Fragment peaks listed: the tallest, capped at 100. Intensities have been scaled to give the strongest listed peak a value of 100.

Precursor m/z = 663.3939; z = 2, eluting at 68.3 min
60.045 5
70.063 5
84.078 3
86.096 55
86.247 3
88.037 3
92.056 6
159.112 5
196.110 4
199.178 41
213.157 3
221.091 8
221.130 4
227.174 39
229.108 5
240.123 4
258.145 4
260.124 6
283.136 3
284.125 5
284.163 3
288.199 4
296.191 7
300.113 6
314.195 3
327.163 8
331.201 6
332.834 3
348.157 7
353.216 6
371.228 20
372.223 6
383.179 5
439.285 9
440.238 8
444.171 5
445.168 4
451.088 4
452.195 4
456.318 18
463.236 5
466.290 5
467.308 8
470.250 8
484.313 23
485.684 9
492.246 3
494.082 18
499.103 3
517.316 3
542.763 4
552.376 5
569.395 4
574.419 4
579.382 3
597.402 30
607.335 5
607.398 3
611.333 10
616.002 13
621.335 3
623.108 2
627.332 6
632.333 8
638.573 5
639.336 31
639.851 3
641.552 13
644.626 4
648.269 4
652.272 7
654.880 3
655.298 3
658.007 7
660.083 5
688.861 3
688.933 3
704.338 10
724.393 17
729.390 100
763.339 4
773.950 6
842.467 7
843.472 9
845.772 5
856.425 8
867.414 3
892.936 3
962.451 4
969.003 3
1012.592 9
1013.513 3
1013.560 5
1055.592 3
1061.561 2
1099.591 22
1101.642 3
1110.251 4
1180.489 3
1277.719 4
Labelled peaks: 60.045 [immonium S] | 70.063 [immonium P] | 86.096 [immonium L/I] | 199.178 [a2] | 227.174 [b2] | 258.145 [int(ISG)] | 284.125 [int(PDA)] | 288.199 [y2] | 353.216 [b4-H2O] | 371.228 [b4] | 372.223 [y3-NH3] | 456.318 [a5] | 484.313 [b5] | 517.316 [y5] | 579.382 [b6-H2O] | 597.402 [b6] | 632.333 [y6] | 654.880 [parent-NH3++] | 729.390 [y7] | 842.467 [y8] | 1012.592 [y10] | 1099.591 [y11]
Putative peptide: LISGLIPDAGTIR, probability 0.99
Molecular formula: C59H104N16O18 | Theoretical neutral mass: 1324.7715 Da | Precursor error: +1.4 ppm | Measured neutral mass: 1324.773 Da | Residues the ladder does not order: A9-T11, I12-R13

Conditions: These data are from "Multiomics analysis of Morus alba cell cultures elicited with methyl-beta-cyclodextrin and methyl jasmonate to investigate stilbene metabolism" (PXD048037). Source organism: Morus alba. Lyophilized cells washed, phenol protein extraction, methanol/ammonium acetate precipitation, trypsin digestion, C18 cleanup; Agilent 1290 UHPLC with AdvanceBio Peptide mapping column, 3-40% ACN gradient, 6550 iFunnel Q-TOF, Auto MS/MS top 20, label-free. Conditions of this sample: material: suspension culture cells; extract: total protein, phenol extraction, tryptic digest; time: 72 h. Proteins were subjected to digestion with trypsin. MS instrument: 6550 iFunnel Q-TOF LC/MS | fragmentation: CID.